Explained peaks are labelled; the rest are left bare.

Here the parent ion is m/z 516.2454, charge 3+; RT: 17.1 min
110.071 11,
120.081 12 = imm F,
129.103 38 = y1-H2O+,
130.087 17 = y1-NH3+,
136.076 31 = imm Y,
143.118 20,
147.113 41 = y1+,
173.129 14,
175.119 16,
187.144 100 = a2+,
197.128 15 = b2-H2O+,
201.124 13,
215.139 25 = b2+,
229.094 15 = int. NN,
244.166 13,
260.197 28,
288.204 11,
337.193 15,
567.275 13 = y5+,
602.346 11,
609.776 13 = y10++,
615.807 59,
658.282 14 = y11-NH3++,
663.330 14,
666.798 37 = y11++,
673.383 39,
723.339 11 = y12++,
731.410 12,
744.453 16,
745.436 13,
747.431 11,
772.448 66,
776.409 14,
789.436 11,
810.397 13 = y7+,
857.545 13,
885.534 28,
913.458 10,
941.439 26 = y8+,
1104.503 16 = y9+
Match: TLNNYMDKEGFSK 0.99
Elemental formula: C67H103N17O23S
Calculated monoisotopic mass: 1545.7133 Da
Precursor mass error: +0.7 ppm
Source protein: DNA gyrase subunit B (gyrB, Q9KVX3)
Position in protein: 293-305
Measured neutral mass: 1545.714 Da

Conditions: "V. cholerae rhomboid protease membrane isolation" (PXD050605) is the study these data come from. This one is from Vibrio cholerae O1 biovar El Tor str. N16961. Cells lysed by French Press, membranes pelleted by ultracentrifugation, SDS-PAGE gel cut into 10 bands, in-gel trypsin digestion, nanoLC-MS/MS on Orbitrap Fusion Lumos, data-dependent acquisition. Sample details: strain: N16961; material: membrane fraction; fraction: gel band 10. Proteolysis was carried out with trypsin. Spectra from Orbitrap Fusion Lumos.